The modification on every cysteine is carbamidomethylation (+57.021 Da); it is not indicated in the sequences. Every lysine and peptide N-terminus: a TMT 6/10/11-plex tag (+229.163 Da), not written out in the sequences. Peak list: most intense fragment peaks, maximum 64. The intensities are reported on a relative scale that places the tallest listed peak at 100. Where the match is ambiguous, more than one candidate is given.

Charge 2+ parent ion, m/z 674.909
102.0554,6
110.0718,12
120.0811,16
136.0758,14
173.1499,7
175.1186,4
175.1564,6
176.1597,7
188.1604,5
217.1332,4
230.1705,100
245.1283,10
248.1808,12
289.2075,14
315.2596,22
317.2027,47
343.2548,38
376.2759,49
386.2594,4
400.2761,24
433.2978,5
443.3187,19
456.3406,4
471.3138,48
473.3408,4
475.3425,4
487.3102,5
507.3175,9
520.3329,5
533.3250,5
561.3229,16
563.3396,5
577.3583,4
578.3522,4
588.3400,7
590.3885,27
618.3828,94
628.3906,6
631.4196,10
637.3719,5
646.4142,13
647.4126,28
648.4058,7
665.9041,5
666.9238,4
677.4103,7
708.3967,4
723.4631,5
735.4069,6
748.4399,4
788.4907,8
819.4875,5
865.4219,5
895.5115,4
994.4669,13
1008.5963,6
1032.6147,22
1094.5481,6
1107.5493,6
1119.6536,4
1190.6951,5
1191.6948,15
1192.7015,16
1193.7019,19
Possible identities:
1. SPFLPAMK 0.99
Mods: only the fixed ones; Formula: C58[13C]8H107N11[15N]2O14S; Theoretical neutral mass: 1347.7990 Da; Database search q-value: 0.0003; Residues the ladder does not order: P2-F3, L4-P5
Peaks accounted for: {"230.17": "whole tag", "376.28": "y1", "317.20": "b1", "1032.61": "y7", "561.32": "b3", "120.08": "imm. F", "289.21": "a1", "507.32": "y2", "788.49": "y5", "665.90": "precursor-H2O²⁺", "533.33": "a3", "386.26": "a2", "578.35": "y3"}

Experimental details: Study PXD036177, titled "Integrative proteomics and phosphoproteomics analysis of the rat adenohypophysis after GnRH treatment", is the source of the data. Sample from Rattus norvegicus. Sample conditions: material: adenohypophysis; multiplexed conditions: negative control and GnRH (gonadorelin) treated. Digestion enzyme: trypsin. Fragment spectra were generated by HCD and measured on Q Exactive HF.